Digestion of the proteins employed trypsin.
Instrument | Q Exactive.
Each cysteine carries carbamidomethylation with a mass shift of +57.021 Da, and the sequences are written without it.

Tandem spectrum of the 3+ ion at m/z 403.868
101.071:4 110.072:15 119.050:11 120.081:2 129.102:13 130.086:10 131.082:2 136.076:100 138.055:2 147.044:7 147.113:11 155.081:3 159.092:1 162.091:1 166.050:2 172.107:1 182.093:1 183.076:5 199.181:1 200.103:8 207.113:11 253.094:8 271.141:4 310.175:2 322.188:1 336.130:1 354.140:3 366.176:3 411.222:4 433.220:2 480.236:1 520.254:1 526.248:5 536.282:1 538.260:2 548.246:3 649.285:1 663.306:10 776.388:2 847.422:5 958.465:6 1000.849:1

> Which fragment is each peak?
  101.071 Imm-Q
  110.072 Imm-H
  129.102 y1-18
  130.086 y1-17
  136.076 Imm-Y
  147.113 y1
  172.107 int AQ-28
  200.103 int AQ
  207.113 a2
  253.094 int HD
  310.175 y2
  322.188 int ALH
  336.130 int HDT-18
  354.140 int HDT
  366.176 int LHD
  411.222 y3
  526.248 y4
  663.306 y5
  776.388 y6
  847.422 y7
  958.465 y8-17

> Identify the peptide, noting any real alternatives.
YAQALHDTYK (prob. 99%)

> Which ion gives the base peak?
The peak at m/z 136.076 is the ion Imm-Y, which here means the immonium ion of tyrosine.

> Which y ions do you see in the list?
y1, y2, y3, y4, y5, y6 and y7.

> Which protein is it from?
prolyl oligopeptidase (TPE_0822, S5ZYW0, Treponema pedis), residues 633 to 642.

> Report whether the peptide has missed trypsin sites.
Missed sites: 0.